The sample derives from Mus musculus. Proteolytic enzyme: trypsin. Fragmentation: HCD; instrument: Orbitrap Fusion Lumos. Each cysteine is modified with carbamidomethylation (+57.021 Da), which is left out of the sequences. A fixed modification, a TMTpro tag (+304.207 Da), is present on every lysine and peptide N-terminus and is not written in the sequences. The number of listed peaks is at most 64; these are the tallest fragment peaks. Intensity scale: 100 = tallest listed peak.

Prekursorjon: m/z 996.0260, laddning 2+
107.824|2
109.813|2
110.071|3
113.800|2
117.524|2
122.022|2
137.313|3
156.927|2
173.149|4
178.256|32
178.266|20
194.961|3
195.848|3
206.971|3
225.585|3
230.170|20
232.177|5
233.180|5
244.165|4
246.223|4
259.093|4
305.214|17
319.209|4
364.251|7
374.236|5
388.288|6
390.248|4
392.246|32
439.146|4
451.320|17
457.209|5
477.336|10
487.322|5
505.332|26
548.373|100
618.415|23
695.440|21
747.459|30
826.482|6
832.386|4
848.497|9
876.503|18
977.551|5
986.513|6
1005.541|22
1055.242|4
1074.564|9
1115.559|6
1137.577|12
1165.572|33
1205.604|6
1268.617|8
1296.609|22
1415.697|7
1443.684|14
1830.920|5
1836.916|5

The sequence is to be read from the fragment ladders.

Precursor: m/z 996.0260; charge: 2+; neutral mass: 1990.037 Da.

Beginning at water plus a proton (19.018), read the y ions from the C-terminus:
y1 451.320: +432.302 = K(+304.21)
y2 548.373: +97.053 = P
y3 695.440: +147.067 = F
y4 826.482: +131.042 = M
y5 986.513: +160.031 = C(+57.02)
y6 1115.559: +129.046 = E
From the end of the y ladder to the whole peptide (MH+): 875.49 = an unresolved gap

b ladder from the N-terminus, baseline proton = 1.007:
b1 392.246: +391.239 = S with the terminal +304.21
b2 505.332: +113.086 = L/I
b3 618.415: +113.083 = L/I
b4 747.459: +129.044 = E
b5 876.503: +129.044 = E
b6 1005.541: +129.038 = E
b7 1165.572: +160.031 = C(+57.02)
b8 1296.609: +131.037 = M
b9 1443.684: +147.075 = F
(MH+ - H2O) less the final b ion: 529.35 = perhaps K(+304.21) + P (order unknown)

The peptide in the match is SILEEECMFPK, at 1990.040 Da by calculation. The steps do not tell L from I, so the letters chosen there are not shown by the ladders.

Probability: 0.99
Peak annotations: int EE (259.09), whole tag (305.21), a1 (364.25), b1 (392.25), int CMF (439.15), y1 (451.32), a2 (477.34), b2-18 (487.32), b2 (505.33), y2 (548.37), b3 (618.42), y3 (695.44), b4 (747.46), y4 (826.48), b5 (876.50), a6 (977.55), y5 (986.51), b6 (1005.54), y6 (1115.56), a7 (1137.58), b7 (1165.57), a8 (1268.62), b8 (1296.61), b9 (1443.68)